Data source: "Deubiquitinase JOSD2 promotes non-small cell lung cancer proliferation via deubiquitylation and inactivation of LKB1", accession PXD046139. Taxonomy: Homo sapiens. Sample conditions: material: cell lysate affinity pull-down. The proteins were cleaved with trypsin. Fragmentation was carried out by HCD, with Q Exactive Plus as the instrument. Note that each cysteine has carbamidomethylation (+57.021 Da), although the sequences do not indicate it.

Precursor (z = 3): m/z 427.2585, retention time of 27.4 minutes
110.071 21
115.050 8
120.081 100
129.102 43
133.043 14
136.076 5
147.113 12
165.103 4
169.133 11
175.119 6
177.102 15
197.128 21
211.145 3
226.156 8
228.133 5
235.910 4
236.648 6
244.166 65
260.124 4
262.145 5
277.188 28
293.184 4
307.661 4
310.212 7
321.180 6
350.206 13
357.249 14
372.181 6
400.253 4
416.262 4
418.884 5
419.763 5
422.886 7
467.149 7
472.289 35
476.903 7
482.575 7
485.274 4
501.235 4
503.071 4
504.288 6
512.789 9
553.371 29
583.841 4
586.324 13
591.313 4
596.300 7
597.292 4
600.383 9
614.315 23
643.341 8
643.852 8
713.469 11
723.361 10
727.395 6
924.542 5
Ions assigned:
  147.113 y1
  244.166 y2
  357.249 y3
  553.371 y5
  277.188 y5 2+
  924.542 y8
  583.841 y10 2+
  228.133 b2
  485.274 b4
  614.315 b5
  307.661 b5 2+
  727.395 b6
  129.102 y1-H2O
  226.156 y2-H2O
  596.300 b5-H2O
  597.292 b5-NH3
  310.212 int(LPV)
First choice: LNKEELPVIPK (0.99)
PTMs: none
Calculated mass: 1278.7547 Da
Mass error: -0.8 ppm
Cleavages seen: 9 of 10
Stretches of unproven order: P7-V8